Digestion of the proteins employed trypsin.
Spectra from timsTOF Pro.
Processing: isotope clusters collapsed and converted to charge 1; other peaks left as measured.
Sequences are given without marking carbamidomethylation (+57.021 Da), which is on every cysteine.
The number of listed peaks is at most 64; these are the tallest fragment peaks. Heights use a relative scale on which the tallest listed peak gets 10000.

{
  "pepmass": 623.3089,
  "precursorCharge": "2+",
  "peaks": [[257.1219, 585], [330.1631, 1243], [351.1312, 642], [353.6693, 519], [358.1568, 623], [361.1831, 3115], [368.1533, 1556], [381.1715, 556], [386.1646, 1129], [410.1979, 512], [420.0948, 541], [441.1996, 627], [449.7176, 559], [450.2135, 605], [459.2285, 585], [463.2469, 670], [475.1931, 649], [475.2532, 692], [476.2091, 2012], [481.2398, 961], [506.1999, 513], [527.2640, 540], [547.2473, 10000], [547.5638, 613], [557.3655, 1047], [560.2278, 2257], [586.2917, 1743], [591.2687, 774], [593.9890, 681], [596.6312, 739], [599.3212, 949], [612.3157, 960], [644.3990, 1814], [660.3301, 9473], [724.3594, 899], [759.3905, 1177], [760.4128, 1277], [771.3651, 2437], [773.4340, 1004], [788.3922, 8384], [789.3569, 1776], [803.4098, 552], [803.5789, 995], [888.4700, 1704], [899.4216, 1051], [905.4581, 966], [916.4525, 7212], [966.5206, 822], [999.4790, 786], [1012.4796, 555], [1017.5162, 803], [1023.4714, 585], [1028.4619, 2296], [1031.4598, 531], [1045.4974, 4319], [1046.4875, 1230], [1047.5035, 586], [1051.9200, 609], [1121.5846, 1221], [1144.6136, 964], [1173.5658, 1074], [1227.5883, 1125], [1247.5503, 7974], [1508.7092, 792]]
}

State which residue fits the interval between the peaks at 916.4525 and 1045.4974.
Peak-to-peak difference 129.0449; matches glutamate (E), residue mass 129.0426.

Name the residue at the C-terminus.
Arginine (R).

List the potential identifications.
SLEQQLADADR 0.99

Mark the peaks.
330.16: b(3)
361.18: y(3)
386.16: int. EQQ
441.20: b(4)-NH3
449.72: y(8)-H2O++
450.21: y(8)-NH3++
476.21: y(4)
547.25: y(5)
586.29: b(5)
660.33: y(6)
771.37: y(7)-NH3
788.39: y(7)
899.42: y(8)-NH3
916.45: y(8)
1028.46: y(9)-NH3
1045.50: y(9)

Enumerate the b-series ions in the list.
b3 and b5.

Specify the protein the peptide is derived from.
Uveal autoantigen with coiled-coil domains and ankyrin repeats (UACA, Q9BZF9), residues 1365 to 1375.

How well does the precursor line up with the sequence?
The theoretical m/z is 623.3071, which gives an error of +2.9 ppm.